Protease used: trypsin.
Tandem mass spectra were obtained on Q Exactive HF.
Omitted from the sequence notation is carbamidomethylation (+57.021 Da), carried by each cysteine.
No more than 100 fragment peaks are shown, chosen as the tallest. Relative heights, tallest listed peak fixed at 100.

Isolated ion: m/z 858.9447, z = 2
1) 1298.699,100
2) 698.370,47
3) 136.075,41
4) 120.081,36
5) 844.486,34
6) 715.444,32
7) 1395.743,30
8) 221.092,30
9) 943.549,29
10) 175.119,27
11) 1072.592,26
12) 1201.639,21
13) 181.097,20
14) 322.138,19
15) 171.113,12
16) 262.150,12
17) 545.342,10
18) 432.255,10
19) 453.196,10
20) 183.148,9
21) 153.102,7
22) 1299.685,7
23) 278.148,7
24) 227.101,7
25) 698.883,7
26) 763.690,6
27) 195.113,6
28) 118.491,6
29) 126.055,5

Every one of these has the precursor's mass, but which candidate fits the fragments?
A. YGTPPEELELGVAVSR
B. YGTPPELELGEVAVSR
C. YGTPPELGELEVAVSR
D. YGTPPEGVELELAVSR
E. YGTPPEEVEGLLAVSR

E
Match counts for b and y ions: 11 for A, 10 for B, 10 for C, 11 for D and 14 for E.

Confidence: 99%
Matched peaks: [(1298.699, "y12"), (698.370, "y13++"), (136.075, "Imm-Y"), (844.486, "y8"), (715.444, "y7"), (1395.743, "y13"), (221.092, "b2"), (943.549, "y9"), (175.119, "y1"), (1072.592, "y10"), (1201.639, "y11"), (322.138, "b3"), (171.113, "int(GL)"), (262.150, "y2"), (545.342, "y5"), (432.255, "y4"), (453.196, "int(PPEE)"), (227.101, "int(PE)"), (195.113, "int(PP)")]